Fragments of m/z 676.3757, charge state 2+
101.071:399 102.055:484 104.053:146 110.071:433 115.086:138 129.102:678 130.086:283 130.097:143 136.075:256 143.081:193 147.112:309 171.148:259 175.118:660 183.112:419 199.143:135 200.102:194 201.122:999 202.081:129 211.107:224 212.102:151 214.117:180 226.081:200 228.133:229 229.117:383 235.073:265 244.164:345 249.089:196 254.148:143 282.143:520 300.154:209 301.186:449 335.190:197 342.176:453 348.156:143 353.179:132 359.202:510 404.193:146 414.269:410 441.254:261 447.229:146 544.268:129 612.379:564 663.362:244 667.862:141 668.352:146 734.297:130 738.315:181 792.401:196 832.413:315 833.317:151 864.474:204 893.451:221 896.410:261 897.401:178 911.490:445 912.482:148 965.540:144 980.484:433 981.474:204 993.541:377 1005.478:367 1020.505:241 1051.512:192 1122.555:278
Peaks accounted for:
102.06 → imm E
175.12 → y1
211.11 → b2-NH3
228.13 → b2
342.18 → y3-NH3
359.20 → y3
441.25 → b4
667.86 → parent-NH3++
911.49 → y8
993.54 → b9
Top hit: LNGRPINVEPSR
Confidence in the match: high
Calculated mass: 1350.7368 Da
Mass error: +0.0 ppm
Bonds covered: 4 of 11
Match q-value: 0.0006
Protein match: RNA binding motif protein 4.3 (LOC115589474, A0A671XUQ8)
Residues: 60-71
Observed mass: 1350.737 Da
Probably co-isolated: EVAASTESLQTSK, charge 2, m/z 675.84; its peaks: y1 147.11, b2 229.12, b3 300.15, y3 335.19, y6 663.36, y7 792.40, y8 893.45, y9 980.48, y11 1122.56

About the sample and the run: The specimen is from Sparus aurata. Experimental condition: material: skin mucus; treatment: hypoxia. The protease here was trypsin. What were the spectra measured on? Q Exactive.